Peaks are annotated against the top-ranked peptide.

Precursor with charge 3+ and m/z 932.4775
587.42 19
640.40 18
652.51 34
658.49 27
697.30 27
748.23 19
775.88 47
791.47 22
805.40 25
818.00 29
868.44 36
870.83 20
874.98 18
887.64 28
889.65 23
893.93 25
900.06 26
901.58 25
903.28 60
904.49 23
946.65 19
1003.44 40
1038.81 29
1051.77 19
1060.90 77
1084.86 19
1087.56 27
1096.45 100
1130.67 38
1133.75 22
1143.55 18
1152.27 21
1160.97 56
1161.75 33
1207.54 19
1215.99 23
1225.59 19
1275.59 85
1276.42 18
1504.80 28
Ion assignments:
y6	697.30
y9 +LEV	1038.81
y11++ +HK	652.51
y14++ +TDD	818.00
y16++ +GI	903.28
y17++ +S	946.65
y18++ +L	1003.44
y19++ +D	1060.90
y20++ +A	1096.45
y21++ +E	1160.97
y23++ +TQ	1275.59
b7	791.47
b22++	1207.54
b22+++	805.40
y19-H2O++	1051.77
b5-H2O	587.42
b6-H2O	658.49
b8-NH3	887.64
b11-H2O	1143.55
b20-H2O++	1084.86
a11	1133.75
Proposed peptide: VFTQEADLSGITDDHKLEVSQVVHK - secure, 99%
Modified residues: none | Calculated mass: 2794.4137 Da | Precursor error: -1.1 ppm | Cleavages seen: 12 of 24 | Source protein: Serpin domain-containing protein (JEQ12_008023, A0A835ZX46) | Position in protein: 318-342 | Taxon: Ovis aries | Observed mass: 2794.411 Da | Order not shown by the fragments: V1-F2, T3-Q4, G10-I11, T12-D14, H15-K16, L17-V19, S20-V22, V23-K25

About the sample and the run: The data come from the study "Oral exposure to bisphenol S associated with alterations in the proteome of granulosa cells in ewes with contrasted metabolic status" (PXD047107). The sample originates from Ovis aries. Sample details: strain: Ile-de-France; material: granulosa cells from preovulatory follicles; fraction: gel band 1. The protease used was trypsin. Instrument of acquisition: LTQ Orbitrap Velos. Fragment masses are of low resolution, good to about 0.5 m/z.